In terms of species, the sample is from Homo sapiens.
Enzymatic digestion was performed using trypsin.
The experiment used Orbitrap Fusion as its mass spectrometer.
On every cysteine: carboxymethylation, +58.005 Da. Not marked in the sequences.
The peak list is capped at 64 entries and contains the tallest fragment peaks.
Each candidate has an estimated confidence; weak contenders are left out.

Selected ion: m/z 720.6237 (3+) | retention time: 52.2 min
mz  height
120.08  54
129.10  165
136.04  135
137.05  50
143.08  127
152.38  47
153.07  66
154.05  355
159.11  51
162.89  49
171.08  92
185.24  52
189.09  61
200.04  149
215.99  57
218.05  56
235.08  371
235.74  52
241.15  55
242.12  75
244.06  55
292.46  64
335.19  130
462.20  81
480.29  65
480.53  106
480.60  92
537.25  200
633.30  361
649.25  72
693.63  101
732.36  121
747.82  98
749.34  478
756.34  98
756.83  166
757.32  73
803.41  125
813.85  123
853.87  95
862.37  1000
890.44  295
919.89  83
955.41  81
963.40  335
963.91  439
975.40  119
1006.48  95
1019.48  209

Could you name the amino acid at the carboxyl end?
Lysine [K].

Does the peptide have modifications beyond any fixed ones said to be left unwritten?
Yes. Modification entry: oxidation on M2.

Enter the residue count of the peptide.
The peptide is 19 residues long.

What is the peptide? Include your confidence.
SM(ox)SDPDQDFDKEPDSDSTK
Estimated confidence: 99%
Lower-ranked matches: n/a

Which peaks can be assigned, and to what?
mz,ion
120.08,imm(F)
129.10,y1-H2O
171.08,b2-CH4SO
189.09,int. ST
235.08,b2
335.19,y3
537.25,y5
747.82,y13-NH3++
749.34,y7
756.34,y13++
813.85,y14++
853.87,y15-NH3++
862.37,y15++
919.89,y16++
963.40,y17++
963.91,y17++ M+1
1006.48,y9